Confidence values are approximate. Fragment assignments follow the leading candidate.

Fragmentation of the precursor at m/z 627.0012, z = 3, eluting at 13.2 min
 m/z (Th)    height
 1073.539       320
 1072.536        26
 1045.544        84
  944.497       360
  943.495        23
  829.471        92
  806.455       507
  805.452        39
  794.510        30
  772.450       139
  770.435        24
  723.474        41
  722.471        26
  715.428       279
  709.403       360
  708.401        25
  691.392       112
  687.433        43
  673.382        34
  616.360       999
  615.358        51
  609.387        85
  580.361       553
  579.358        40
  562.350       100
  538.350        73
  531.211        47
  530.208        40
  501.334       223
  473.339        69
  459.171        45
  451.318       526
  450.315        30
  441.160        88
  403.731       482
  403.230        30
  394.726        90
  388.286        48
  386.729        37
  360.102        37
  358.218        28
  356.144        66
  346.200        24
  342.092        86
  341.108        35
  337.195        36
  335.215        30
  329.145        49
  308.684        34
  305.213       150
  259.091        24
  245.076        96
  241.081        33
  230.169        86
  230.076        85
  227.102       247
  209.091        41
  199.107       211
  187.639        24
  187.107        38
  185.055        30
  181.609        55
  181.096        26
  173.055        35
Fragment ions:
451.318: y_1
580.361: y_2
709.403: y_3
806.455: y_4
403.731: y_4^2+
501.334: b_2
616.360: b_3
715.428: b_4
772.450: b_5
829.471: b_6
944.497: b_7
1073.539: b_8
562.350: y_2-H2O
691.392: y_3-H2O
346.200: y_3-H2O^2+
394.726: y_4-H2O^2+
473.339: a_2
687.433: a_4
1045.544: a_8
173.055: GD internal
199.107: EP-CO internal
209.091: EP-H2O internal
227.102: EP internal
230.076: GGD internal
241.081: EE-H2O internal
245.076: DE internal
259.091: EE internal
329.145: DVGG internal
356.144: EPE internal
305.213: cleaved tag
Peptide: [TMTpro]-PVDVGGDEPEEK[TMTpro]
Match confidence: confident, 99%
Modifications: a TMTpro tag on the N-terminus and a TMTpro tag on K12 | Share of listed intensity explained: 82% | Residues whose order the peaks leave open: P1-V2

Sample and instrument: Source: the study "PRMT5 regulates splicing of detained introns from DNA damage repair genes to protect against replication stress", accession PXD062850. The sample is from Homo sapiens. Conditions of this sample: material: Merkel cell carcinoma cells. Protease: trypsin. Fragmentation was carried out by HCD, with Orbitrap Eclipse as the instrument.